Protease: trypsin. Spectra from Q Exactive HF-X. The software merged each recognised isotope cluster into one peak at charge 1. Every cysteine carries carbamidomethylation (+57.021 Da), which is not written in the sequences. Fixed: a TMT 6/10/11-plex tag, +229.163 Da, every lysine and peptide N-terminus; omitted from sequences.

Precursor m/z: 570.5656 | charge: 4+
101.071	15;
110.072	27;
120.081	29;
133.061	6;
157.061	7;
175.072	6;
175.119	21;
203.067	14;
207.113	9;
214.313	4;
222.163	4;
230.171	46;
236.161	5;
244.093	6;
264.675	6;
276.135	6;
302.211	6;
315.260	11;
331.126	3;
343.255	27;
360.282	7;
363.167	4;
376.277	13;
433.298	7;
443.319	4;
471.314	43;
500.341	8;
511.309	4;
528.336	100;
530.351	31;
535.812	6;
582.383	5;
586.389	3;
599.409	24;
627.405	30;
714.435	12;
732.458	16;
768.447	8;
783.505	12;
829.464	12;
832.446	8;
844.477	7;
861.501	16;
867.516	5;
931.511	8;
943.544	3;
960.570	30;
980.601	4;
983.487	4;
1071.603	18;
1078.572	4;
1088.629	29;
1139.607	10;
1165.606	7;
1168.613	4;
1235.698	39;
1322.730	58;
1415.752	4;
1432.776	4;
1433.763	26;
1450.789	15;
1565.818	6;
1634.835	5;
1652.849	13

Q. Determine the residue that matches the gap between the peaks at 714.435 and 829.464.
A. A difference of 115.029 is observed; it matches aspartate (D), residue mass 115.027.

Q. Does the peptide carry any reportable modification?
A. None to report.

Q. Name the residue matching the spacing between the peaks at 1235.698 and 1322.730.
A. The two peaks differ by 87.032; this matches serine (S), residue mass 87.032.

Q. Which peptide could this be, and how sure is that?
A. LQGVSDQSFQVEEAKR
How sure: 99%

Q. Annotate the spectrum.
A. 528.336 = b3; 1322.730 = y9; 230.171 = cleaved tag; 471.314 = b2; 1235.698 = y8; 627.405 = b4; 960.570 = y6; 120.081 = immonium F; 1088.629 = y7; 343.255 = b1; 1433.763 = y10-NH3; 599.409 = a4; 175.119 = y1; 1071.603 = y7-NH3; 861.501 = y5; 732.458 = y4; 1450.789 = y10; 101.071 = immonium Q; 203.067 = internal SD; 1652.849 = y12; 714.435 = b5; 829.464 = b6; 315.260 = a1; 500.341 = a3; 844.477 = y5-NH3; 244.093 = internal DQ; 535.812 = y7-H2O 2+; 276.135 = internal FQ; 175.072 = internal SD-CO; 1565.818 = y11; 302.211 = y3 2+; 1634.835 = y12-H2O; 511.309 = b3-NH3; 1432.776 = y10-H2O; 363.167 = internal QSF; 443.319 = a2; 331.126 = internal SDQ; 943.544 = y6-NH3; 586.389 = y3-NH3

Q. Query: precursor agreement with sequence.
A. The theoretical value, m/z 570.5654, yields a relative error of +0.4 ppm.